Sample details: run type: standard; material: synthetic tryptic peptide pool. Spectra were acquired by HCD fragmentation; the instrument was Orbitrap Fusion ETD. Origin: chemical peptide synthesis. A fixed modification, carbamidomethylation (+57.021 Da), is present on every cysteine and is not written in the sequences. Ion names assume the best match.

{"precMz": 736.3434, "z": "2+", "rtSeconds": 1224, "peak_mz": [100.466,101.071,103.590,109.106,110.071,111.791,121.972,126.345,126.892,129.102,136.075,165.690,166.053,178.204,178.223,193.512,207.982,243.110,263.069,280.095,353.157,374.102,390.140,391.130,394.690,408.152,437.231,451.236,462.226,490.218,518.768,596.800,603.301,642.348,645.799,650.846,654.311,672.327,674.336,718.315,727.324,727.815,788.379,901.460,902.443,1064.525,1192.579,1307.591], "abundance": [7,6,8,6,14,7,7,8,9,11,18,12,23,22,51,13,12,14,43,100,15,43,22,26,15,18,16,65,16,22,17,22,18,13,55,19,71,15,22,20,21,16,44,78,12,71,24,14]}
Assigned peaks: immonium Q at 101.071; immonium H at 110.071; immonium Y at 136.075; y1 at 166.053; int QN at 243.110; y2-NH3 at 263.069; y2 at 280.095; b3 at 353.157; y3-H2O at 390.140; y3-NH3 at 391.130; b7 2+ at 394.690; y3 at 408.152; b8 2+ at 451.236; a4 at 462.226; b4 at 490.218; b10 2+ at 596.800; b5 at 603.301; b6 at 674.336; precursor-H2O 2+ at 727.324; precursor-NH3 2+ at 727.815; b7 at 788.379; b8 at 901.460; b9 at 1064.525; b10 at 1192.579
Rank 1: TNHHLANLYQNM(ox) 0.99
Mods: oxidation on M12; Calculated monoisotopic mass: 1470.6674 Da; Precursor error: +3.3 ppm; Cleavages seen: 9 of 11; Measured neutral mass: 1470.672 Da; Peptide ends: one end was not made by the enzyme; Stretches of unproven order: T1-H3